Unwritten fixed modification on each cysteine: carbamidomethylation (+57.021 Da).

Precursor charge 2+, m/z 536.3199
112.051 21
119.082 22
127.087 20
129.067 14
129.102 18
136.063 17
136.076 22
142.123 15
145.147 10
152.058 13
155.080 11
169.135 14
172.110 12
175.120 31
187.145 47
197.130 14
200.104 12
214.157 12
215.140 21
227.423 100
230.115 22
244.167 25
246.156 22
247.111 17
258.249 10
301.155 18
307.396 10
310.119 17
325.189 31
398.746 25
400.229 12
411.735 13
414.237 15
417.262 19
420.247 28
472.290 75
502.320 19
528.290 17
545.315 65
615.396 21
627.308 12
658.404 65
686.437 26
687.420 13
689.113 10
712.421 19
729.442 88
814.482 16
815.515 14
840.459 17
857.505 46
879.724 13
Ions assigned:
172.110	internal QA-CO
175.120	y1
187.145	a2
197.130	b2-H2O
200.104	internal QA
215.140	b2
230.115	internal TQ
246.156	y2
301.155	internal TQA
325.189	b3-H2O
400.229	y3-NH3
414.237	b4
417.262	y3
528.290	y4-NH3
545.315	y4
658.404	y5
712.421	y6-NH3
729.442	y6
857.505	y7
Leading candidate: LTQAIQK[Carbamyl]AR
Conf.: 0.90
Runners-up: none in contention
Modified residues: carbamylation on K7
Elemental formula: C45H82N16O14
Calculated mass: 1070.6196 Da
Error: +5.2 ppm
Cleavages seen: 7 of 8
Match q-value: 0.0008
Protein: Small ribosomal subunit protein mS40 (MRPS18B, Q9Y676)
Residues: 150-158
Taxon: Homo sapiens
Precursor neutral mass: 1070.625 Da
Stretches of unproven order: L1-T2

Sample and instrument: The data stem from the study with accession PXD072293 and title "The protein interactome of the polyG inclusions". The sample was obtained from Homo sapiens. Conditions of this sample: strain: HEK293T; material: cells; genotype: nuclear polyG-EGFP overexpression; treatment: transfection with polyG-EGFP plasmid; time: 48 hours post transfection; extract: purified sarcosyl-insoluble inclusion fraction. Digested with trypsin. Acquired on timsTOF Pro with HCD.